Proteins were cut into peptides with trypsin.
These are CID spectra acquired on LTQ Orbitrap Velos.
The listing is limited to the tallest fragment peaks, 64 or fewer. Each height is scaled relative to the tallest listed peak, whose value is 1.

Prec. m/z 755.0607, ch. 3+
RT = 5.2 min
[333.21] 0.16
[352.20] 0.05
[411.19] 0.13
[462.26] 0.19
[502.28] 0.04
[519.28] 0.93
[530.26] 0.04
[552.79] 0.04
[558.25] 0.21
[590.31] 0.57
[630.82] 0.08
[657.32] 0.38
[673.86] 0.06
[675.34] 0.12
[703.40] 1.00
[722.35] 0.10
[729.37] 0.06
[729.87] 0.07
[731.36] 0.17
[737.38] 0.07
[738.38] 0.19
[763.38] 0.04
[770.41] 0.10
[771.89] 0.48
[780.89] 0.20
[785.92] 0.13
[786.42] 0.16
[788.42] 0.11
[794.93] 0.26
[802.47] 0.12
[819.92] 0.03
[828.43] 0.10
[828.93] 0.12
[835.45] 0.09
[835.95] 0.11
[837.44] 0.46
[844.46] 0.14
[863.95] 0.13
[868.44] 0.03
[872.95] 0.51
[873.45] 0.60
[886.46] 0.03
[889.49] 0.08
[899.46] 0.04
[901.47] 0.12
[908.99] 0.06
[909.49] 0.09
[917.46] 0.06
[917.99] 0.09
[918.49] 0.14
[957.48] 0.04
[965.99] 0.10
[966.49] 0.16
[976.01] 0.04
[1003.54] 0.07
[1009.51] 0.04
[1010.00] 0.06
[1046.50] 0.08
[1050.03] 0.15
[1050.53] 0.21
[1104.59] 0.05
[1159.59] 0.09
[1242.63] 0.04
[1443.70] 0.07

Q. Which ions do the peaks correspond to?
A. 333.21: y3+, 352.20: y7++, 411.19: b4-H2O+, 462.26: y4+, 502.28: y10++, 519.28: y5+, 552.79: y11++, 558.25: b5-H2O+, 590.31: y6+, 657.32: b6-H2O+, 673.86: y13++, 675.34: b6+, 703.40: y7+, 729.37: y14-H2O++, 729.87: y14-NH3++, 738.38: y14++, 770.41: b7-H2O+, 785.92: y15-H2O++, 786.42: y15-NH3++, 788.42: b7+, 794.93: y15++, 802.47: y8+, 835.45: y16-H2O++, 835.95: y16-NH3++, 844.46: y16++, 889.49: y9+, 899.46: b8-H2O+, 908.99: y17-H2O++, 909.49: y17-H2O++ 13C, 917.46: b8+, 917.99: y17++, 918.49: y17++ 13C, 1003.54: y10+, 1046.50: b9+, 1104.59: y11+, 1159.59: b10+, 1242.63: b11-H2O+, 1443.70: b13-H2O+

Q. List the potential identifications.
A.
1. EALDFVIEEITNSVLAGESVK | near certain

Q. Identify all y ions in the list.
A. y3, y4, y5, y6, y7, y8, y9, y10, y11, y13, y14, y15, y16 and y17.

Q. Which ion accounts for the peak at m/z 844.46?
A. m/z 844.46: y16++, the last 16 residues (VIEEITNSVLAGESVK), charge 2+.

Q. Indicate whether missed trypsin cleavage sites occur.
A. No missed cleavages.

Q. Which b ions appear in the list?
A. b6, b7, b8, b9 and b10.